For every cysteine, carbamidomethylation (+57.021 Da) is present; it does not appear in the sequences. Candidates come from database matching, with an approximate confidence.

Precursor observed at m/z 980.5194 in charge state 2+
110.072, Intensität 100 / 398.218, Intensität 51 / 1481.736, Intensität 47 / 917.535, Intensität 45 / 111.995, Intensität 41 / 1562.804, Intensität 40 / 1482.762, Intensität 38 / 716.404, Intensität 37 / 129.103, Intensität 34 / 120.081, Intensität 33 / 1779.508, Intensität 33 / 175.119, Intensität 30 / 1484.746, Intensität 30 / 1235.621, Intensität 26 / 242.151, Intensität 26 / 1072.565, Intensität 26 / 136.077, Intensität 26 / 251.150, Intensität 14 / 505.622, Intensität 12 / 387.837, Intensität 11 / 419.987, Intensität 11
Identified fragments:
* 175.119 = y1 +R
* 716.404 = y6
* 1072.565 = y10
* 1235.621 = y11 +Y
* 1562.804 = y14 +IDV
* 398.218 = b3 +LFH
* 242.151 = int(GLA)
* 251.150 = int(HI)
* 110.072 = immonium H
* 120.081 = immonium F
* 136.077 = immonium Y
Match: LFHIDVYGLADNLNLSR (prob. 90%)
Mods: none | Molecular formula: C89H138N24O26 | Protein match: Adenylate/guanylate cyclase catalytic (TPE_0017, S5ZR62) | Neutral mass: 1959.024 Da

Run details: Recorded for this sample: organism: Treponema pedis; material: cell pellet. Protease for the digest: trypsin. The instrument in this experiment was Q Exactive.